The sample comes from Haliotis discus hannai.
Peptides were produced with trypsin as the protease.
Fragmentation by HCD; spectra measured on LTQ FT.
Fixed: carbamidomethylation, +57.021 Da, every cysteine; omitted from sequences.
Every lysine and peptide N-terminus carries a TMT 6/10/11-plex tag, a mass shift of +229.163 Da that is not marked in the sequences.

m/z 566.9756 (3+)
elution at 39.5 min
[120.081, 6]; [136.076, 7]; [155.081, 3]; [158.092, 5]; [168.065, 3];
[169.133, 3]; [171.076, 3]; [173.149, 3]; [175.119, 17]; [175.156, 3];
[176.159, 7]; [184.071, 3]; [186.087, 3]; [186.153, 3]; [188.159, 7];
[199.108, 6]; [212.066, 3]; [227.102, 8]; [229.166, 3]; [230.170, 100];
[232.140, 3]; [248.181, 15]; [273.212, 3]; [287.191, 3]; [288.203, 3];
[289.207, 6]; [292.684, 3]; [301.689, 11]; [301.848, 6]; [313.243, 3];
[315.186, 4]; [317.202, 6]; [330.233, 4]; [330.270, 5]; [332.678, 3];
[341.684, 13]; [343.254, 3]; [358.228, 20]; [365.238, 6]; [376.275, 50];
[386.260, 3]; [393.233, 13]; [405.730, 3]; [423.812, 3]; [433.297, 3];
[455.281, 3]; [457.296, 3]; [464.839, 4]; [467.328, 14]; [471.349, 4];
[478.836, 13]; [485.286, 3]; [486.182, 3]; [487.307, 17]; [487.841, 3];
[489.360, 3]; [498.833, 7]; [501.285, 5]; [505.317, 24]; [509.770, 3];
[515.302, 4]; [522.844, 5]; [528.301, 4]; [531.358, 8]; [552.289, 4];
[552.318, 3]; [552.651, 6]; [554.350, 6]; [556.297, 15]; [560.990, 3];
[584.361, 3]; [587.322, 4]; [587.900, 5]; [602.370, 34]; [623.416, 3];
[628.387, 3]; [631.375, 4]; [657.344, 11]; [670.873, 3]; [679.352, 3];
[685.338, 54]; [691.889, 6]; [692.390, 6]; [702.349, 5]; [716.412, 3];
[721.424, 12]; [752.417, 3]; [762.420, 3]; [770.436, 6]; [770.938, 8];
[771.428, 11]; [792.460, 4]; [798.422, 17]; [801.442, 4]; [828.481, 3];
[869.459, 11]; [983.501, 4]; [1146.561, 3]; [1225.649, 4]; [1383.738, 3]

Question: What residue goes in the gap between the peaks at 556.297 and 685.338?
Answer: Spacing 129.041 -> glutamate (E), residue mass 129.043.

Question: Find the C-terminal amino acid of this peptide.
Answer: K, that is, lysine.

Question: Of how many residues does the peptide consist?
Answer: Number of residues: 10.

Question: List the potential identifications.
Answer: YYEIANNPEK
Chance of being right: 99%
Next best: none

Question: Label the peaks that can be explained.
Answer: 136.076 = imm Y, 230.170 = cleaved tag, 292.684 = y3-18^2, 301.689 = y3^2, 365.238 = a1, 376.275 = y1, 393.233 = b1, 487.307 = y2-18, 505.317 = y2, 528.301 = a2, 556.297 = b2, 584.361 = y3-18, 602.370 = y3, 657.344 = a3, 685.338 = b3, 716.412 = y4, 798.422 = b4, 869.459 = b5, 983.501 = b6